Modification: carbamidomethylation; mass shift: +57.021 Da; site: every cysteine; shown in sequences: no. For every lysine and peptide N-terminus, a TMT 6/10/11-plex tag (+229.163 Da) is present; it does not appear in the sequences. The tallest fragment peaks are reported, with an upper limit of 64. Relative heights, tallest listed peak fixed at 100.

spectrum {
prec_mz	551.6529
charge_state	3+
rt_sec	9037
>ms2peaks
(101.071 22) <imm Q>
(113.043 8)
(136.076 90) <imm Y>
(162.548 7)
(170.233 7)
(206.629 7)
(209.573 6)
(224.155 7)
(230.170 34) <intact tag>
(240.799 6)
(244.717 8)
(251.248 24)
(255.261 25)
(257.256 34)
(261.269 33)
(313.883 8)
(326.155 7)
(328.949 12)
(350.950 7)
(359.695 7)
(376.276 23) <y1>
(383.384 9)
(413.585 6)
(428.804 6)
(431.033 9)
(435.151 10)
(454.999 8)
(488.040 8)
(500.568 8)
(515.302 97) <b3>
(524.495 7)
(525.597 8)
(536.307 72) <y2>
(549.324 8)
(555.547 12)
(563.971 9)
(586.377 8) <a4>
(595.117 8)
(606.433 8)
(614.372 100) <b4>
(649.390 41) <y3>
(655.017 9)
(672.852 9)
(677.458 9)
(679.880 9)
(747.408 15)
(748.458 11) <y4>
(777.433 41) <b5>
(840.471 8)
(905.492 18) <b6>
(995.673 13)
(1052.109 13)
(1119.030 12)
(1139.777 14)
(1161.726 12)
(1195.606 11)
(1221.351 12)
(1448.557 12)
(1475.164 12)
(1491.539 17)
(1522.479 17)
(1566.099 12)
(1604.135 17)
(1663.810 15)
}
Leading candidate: AVDVYQVLCK (confidence 99%)
Mods: only the fixed ones; Calculated monoisotopic mass: 1651.9373 Da; Bonds covered: 7 of 9; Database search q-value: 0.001; Protein's organism: Mytilus galloprovincialis; Measured neutral mass: 1651.937 Da

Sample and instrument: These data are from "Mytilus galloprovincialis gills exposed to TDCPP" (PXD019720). Material from Mytilus galloprovincialis was analysed. The enzyme used for digestion was trypsin. The instrument was LTQ Orbitrap Elite.